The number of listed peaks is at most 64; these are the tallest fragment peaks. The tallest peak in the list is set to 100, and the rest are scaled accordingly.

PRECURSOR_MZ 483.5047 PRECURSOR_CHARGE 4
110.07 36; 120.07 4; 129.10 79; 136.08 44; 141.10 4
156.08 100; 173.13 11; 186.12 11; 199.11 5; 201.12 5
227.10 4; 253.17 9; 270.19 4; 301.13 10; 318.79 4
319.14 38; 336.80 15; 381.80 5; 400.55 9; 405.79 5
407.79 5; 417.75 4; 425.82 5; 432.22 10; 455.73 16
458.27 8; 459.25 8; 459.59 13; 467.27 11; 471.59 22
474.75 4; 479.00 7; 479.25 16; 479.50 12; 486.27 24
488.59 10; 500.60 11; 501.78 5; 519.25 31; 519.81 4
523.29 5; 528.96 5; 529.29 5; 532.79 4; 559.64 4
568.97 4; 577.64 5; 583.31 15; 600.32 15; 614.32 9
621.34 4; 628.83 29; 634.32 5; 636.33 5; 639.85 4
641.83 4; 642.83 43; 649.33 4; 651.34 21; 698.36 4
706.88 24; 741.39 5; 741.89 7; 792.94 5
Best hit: IRSEYKRMYGKSLYH
How sure: high, 99%
Other candidates: nothing close
Modifications: none | Calculated mass: 1929.9883 Da | Cleavages seen: 11 of 14 | Protein: Annexin A11 (ANXA11, P50995) | Location: 469-483
Peaks accounted for:
110.07 36 [immonium H]; 120.07 4 [?]; 129.10 79 [?]; 136.08 44 [immonium Y]; 141.10 4 [?]
156.08 100 [y1]; 173.13 11 [internal SL-CO]; 186.12 11 [internal GK]; 199.11 5 [?]; 201.12 5 [internal SL]
227.10 4 [?]; 253.17 9 [b2-NH3]; 270.19 4 [b2]; 301.13 10 [y2-H2O]; 318.79 4 [?]
319.14 38 [y2]; 336.80 15 [?]; 381.80 5 [?]; 400.55 9 [?]; 405.79 5 [?]
407.79 5 [?]; 417.75 4 [?]; 425.82 5 [?]; 432.22 10 [y3]; 455.73 16 [?]
458.27 8 [a4]; 459.25 8 [?]; 459.59 13 [?]; 467.27 11 [b7 2+]; 471.59 22 [b11 3+]
474.75 4 [?]; 479.00 7 [parent-H2O 4+]; 479.25 16 [parent-NH3 4+]; 479.50 12 [parent-NH3 4+ iso1]; 486.27 24 [b4]
488.59 10 [?]; 500.60 11 [b12 3+]; 501.78 5 [?]; 519.25 31 [y4]; 519.81 4 [?]
523.29 5 [?]; 528.96 5 [?]; 529.29 5 [?]; 532.79 4 [b8 2+]; 559.64 4 [?]
568.97 4 [?]; 577.64 5 [?]; 583.31 15 [?]; 600.32 15 [?]; 614.32 9 [b9 2+]
621.34 4 [a5]; 628.83 29 [?]; 634.32 5 [b10-NH3 2+]; 636.33 5 [?]; 639.85 4 [?]
641.83 4 [?]; 642.83 43 [b10 2+]; 649.33 4 [b5]; 651.34 21 [?]; 698.36 4 [b11-NH3 2+]
706.88 24 [b11 2+]; 741.39 5 [b12-H2O 2+]; 741.89 7 [b12-H2O 2+ iso1]; 792.94 5 [?]

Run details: This sample is of Homo sapiens origin. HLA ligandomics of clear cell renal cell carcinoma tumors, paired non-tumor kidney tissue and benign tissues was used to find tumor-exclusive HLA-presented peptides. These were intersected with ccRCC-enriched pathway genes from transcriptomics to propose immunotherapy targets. Sample conditions: material: tumor tissue; clinical group: clear cell renal cell carcinoma; extract: HLA class II peptides (Tü39 and L243 immunoprecipitation). Enzyme field: none; sample not digested. Note that the data were acquired on LTQ Orbitrap with HCD fragmentation.